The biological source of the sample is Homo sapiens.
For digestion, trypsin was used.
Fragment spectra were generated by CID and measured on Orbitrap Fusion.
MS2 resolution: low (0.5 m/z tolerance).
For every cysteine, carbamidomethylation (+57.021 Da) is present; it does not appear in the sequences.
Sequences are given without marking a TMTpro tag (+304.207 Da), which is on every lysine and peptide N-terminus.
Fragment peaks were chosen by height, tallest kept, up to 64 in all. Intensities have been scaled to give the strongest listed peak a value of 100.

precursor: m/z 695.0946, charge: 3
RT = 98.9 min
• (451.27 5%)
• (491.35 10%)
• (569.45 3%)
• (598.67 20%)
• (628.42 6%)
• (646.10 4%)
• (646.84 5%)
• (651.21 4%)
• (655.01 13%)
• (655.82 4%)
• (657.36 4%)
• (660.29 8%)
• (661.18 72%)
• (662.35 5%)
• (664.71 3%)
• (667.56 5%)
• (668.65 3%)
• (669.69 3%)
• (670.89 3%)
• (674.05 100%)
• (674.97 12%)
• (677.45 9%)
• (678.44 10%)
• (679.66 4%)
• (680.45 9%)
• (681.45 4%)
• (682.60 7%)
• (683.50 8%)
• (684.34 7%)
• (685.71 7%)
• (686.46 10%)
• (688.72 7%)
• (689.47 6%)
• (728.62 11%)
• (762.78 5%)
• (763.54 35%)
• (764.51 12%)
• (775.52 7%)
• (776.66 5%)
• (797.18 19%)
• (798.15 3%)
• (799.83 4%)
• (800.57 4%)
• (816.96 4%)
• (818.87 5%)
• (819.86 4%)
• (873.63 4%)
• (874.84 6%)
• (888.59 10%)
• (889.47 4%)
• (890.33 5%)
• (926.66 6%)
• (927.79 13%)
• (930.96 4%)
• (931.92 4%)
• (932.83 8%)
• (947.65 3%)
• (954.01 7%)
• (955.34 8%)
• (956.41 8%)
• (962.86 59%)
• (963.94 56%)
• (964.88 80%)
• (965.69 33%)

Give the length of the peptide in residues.
Its length is 9 residues.

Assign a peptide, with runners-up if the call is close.
WHFIKPTNK
P(correct): 0.99
Other candidates: none

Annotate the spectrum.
[(661.18, "b5++"), (763.54, "y4"), (598.67, "y5++"), (797.18, "y8++"), (655.01, "y6++"), (764.51, "y4 isotope"), (728.62, "y7++"), (491.35, "b1"), (888.59, "b4"), (775.52, "b3"), (628.42, "b2"), (889.47, "b4 isotope")]

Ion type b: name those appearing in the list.
b1, b2, b3, b4 and b5.

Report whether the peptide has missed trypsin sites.
It has none.

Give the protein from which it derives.
RELT-like protein 1 (RELL1, Q8IUW5), residues 200 to 208.

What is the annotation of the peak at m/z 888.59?
Peak at m/z 888.59, assigned b4: the first 4 residues (WHFI), charge 1+.